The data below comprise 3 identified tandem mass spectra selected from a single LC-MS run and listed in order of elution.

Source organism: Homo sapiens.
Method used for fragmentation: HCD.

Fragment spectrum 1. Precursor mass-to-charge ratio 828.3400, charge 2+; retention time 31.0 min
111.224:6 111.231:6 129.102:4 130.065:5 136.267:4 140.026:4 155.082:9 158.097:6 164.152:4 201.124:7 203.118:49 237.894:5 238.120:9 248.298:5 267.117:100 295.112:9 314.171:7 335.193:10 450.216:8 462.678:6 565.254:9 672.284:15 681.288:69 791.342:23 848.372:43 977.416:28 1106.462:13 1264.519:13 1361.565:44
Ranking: {"M[Oxidation]FPGTEEGPEDDSTK": "99%"}
Source protein: U6 snRNA phosphodiesterase 1 (USB1, Q9BQ65); Precursor neutral mass: 1654.665 Da
Annotation:
- y1-H2O, 129.102
- PG internal, 155.082
- a2, 267.117
- b2, 295.112
- y3, 335.193
- y4, 450.216
- y5, 565.254
- y13-H2O 2+, 672.284
- y13 2+, 681.288
- y7, 791.342
- y8, 848.372
- y9, 977.416
- y10, 1106.462
- y12, 1264.519
- y13, 1361.565

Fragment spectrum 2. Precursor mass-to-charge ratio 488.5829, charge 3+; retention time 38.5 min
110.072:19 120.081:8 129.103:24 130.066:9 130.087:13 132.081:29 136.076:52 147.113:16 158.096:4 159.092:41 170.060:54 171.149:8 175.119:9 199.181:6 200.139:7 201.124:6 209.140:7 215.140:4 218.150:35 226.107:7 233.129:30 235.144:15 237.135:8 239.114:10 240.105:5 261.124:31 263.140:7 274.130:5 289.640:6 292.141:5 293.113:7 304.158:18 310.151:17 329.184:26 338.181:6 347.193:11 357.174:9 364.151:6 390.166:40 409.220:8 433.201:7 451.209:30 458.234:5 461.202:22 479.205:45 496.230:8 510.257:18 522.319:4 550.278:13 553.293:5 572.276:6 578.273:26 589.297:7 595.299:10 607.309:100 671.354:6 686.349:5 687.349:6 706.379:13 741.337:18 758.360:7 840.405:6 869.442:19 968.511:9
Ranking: {"WATHVYVPYEAK": "99%"}
Source protein: U6 snRNA phosphodiesterase 1 (USB1, Q9BQ65); Precursor neutral mass: 1462.727 Da
Annotation:
- imm(H), 110.072
- y1-H2O, 129.103
- y1-NH3, 130.087
- imm(Y), 136.076
- y1, 147.113
- imm(W), 159.092
- y2-H2O, 200.139
- y2-NH3, 201.124
- HV-CO internal, 209.140
- y2, 218.150
- PY-CO internal, 233.129
- VY-CO internal, 235.144
- HV internal, 237.135
- TH internal, 239.114
- PY internal, 261.124
- VY internal, 263.140
- ATH-H2O internal, 292.141
- YE internal, 293.113
- y5 2+, 304.158
- ATH internal, 310.151
- y3-H2O, 329.184
- THV internal, 338.181
- y3, 347.193
- YEA internal, 364.151
- PYE internal, 390.166
- ATHV internal, 409.220
- PYEA internal, 461.202
- b4, 496.230
- y4, 510.257
- b9-H2O 2+, 550.278
- y9 2+, 553.293
- y5-H2O, 589.297
- b5, 595.299
- y5, 607.309
- y6, 706.379
- b6, 758.360
- y7, 869.442
- y8, 968.511

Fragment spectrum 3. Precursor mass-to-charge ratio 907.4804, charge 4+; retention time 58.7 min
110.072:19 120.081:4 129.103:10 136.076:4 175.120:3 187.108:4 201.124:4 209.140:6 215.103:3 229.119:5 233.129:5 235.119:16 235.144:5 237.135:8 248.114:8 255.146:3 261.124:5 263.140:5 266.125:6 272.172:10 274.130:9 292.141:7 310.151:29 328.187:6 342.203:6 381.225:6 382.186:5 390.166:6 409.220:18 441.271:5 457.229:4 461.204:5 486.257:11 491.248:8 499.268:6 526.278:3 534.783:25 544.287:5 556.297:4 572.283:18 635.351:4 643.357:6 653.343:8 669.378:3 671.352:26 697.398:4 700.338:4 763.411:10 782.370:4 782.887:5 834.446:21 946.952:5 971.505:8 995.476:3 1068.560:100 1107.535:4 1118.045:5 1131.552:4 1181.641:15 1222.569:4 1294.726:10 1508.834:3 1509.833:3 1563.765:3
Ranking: {"ATHVYVPYEAKEEFLDLLDVLLPHAQTYVPR": "99%"}
Source protein: U6 snRNA phosphodiesterase 1 (USB1, Q9BQ65); Precursor neutral mass: 3625.892 Da
Annotation:
- imm(H), 110.072
- imm(F), 120.081
- imm(Y), 136.076
- y1, 175.120
- DV-CO internal, 187.108
- LD-CO internal, 201.124
- HV-CO internal, 209.140
- DV internal, 215.103
- LD internal, 229.119
- PY-CO internal, 233.129
- PH internal, 235.119
- VY-CO internal, 235.144
- HV internal, 237.135
- y2-NH3, 255.146
- PY internal, 261.124
- VY internal, 263.140
- y2, 272.172
- b3-H2O, 292.141
- b3, 310.151
- LDV internal, 328.187
- LDL internal, 342.203
- a4, 381.225
- PYE internal, 390.166
- b4, 409.220
- LLDV internal, 441.271
- b8-H2O 2+, 457.229
- PYEA internal, 461.204
- y8 2+, 486.257
- HVYV internal, 499.268
- y9 2+, 534.783
- a5, 544.287
- b5, 572.283
- y5, 635.351
- a6, 643.357
- b6-H2O, 653.343
- b6, 671.352
- y12 2+, 697.398
- y6, 763.411
- y7, 834.446
- b16 2+, 946.952
- y8, 971.505
- y9, 1068.560
- b10, 1131.552
- y10, 1181.641
- y11, 1294.726
- y13, 1508.834
- y13 iso1, 1509.833